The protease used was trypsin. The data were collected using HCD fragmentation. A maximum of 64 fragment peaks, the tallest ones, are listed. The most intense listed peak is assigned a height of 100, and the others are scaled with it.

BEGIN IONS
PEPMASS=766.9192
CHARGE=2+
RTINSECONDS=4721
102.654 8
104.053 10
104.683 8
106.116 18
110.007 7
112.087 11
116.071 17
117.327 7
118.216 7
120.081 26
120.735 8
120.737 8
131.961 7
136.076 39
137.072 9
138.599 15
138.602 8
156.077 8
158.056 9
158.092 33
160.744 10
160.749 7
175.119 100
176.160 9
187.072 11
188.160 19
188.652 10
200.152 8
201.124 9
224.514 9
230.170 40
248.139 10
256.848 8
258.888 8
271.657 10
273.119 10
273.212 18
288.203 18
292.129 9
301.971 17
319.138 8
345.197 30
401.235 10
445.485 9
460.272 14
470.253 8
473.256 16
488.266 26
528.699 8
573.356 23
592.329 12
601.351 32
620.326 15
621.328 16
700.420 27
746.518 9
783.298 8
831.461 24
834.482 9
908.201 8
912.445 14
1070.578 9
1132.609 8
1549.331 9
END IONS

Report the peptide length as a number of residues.
It has 12 residues.

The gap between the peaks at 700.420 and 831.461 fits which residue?
They sit 131.041 apart, and that matches methionine (M) (residue mass 131.040).

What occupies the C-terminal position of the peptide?
R = arginine.

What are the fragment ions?
175.119 is y1, 1132.609 is y10, 401.235 is b2, 488.266 is b3, 601.351 is b4, 700.420 is b5, 831.461 is b6, 158.092 is y1-NH3, 273.119 is y2-NH3, 470.253 is b3-H2O, 460.272 is a3, 573.356 is a4, 104.053 is imm(M), 112.087 is imm(R-NH3), 230.170 is whole tag

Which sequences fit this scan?
1. (+229.16)-GNSIVMVEALDR [0.99]

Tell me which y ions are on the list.
y1 and y10.